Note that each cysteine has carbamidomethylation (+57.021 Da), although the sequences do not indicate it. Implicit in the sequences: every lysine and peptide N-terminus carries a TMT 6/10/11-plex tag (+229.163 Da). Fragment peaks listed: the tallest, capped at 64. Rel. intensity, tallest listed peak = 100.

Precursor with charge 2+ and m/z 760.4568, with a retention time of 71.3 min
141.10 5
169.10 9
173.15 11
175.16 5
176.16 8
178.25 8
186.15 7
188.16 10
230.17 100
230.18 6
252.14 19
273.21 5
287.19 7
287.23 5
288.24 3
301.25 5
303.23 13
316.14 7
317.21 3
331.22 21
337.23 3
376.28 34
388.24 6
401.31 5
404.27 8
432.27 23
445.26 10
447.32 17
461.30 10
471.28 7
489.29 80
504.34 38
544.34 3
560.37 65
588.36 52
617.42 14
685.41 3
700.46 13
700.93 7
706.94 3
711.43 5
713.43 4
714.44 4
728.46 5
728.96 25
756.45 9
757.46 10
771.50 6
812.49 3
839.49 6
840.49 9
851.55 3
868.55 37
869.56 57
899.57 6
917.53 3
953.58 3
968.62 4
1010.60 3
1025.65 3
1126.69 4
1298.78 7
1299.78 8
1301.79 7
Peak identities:
376.28 y1
447.32 y2
504.34 y3
617.42 y4
331.22 b1
432.27 b2
489.29 b3
588.36 b4
685.41 b5
756.45 b6
700.46 y5-CH4SO
771.50 y6-CH4SO
868.55 y7-CH4SO
471.28 b3-H2O
839.49 b7-CH4SO
303.23 a1
404.27 a2
461.30 a3
560.37 a4
728.46 a6
316.14 PAM(+15.99) internal
230.17 cleaved tag
Leading candidate: TTGVPAM(+15.99)IGAK (very strong, 99%)
Modifications: oxidation on M7
Calculated mass: 1518.8845 Da
Precursor mass error: +9.5 ppm
Share of listed intensity explained: 64%
Bonds covered: 10 of 10
Protein match: Saccharopine dehydrogenase (Dhaf_1555, B8FP80)
Position in protein: 345-355
Species: Desulfitobacterium hafniense
Observed mass: 1518.899 Da

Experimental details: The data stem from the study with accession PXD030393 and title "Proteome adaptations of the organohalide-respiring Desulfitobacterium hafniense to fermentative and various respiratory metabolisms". Species: Desulfitobacterium hafniense DCB-2. The sample: strain: DCB-2; material: cells; extract: OFF-Gel peptide fraction; fraction: 12. The peptides result from digestion with trypsin. Measured on Orbitrap Fusion Lumos (HCD).